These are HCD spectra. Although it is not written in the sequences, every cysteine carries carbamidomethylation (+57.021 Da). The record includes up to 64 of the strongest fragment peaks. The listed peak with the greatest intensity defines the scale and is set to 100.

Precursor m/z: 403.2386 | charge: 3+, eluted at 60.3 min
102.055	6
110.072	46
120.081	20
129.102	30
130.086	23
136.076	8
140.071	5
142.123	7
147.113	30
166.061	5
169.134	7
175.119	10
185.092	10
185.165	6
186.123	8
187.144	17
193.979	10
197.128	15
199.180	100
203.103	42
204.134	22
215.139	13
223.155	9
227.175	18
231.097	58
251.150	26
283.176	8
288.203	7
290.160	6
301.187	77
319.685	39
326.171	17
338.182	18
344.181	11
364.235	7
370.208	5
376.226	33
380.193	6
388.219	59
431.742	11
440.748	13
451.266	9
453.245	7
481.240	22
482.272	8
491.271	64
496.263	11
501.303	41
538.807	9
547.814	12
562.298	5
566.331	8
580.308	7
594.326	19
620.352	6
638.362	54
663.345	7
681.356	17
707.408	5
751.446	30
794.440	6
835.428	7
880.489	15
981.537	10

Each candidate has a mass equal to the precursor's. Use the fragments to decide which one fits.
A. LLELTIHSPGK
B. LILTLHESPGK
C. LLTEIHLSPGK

C fits best. For the b and y ions, the match counts are 11 for A, 8 for B and 16 for C.

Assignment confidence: 99%
Labelled peaks:
102.055 → immonium E
110.072 → immonium H
129.102 → y1-H2O+
130.086 → y1-NH3+
147.113 → y1+
185.092 → internal SP
186.123 → y2-H2O+
187.144 → internal LT-CO
197.128 → internal LT-H2O
199.180 → a2+
203.103 → internal TE-CO
204.134 → y2+
215.139 → internal LT
223.155 → internal IH-CO
227.175 → b2+
231.097 → internal TE
251.150 → internal IH
283.176 → y3-H2O+
301.187 → y3+
319.685 → y6++
326.171 → internal LTE-H2O
338.182 → internal HLS
344.181 → internal LTE
364.235 → internal IHL
370.208 → y4-H2O+
376.226 → y7++
380.193 → internal EIH
388.219 → y4+
431.742 → y8-H2O++
440.748 → y8++
451.266 → internal IHLS
481.240 → internal TEIH
491.271 → y9++
501.303 → y5+
538.807 → y10-H2O++
547.814 → y10++
620.352 → y6-H2O+
638.362 → y6+
707.408 → b6+
751.446 → y7+
880.489 → y8+
981.537 → y9+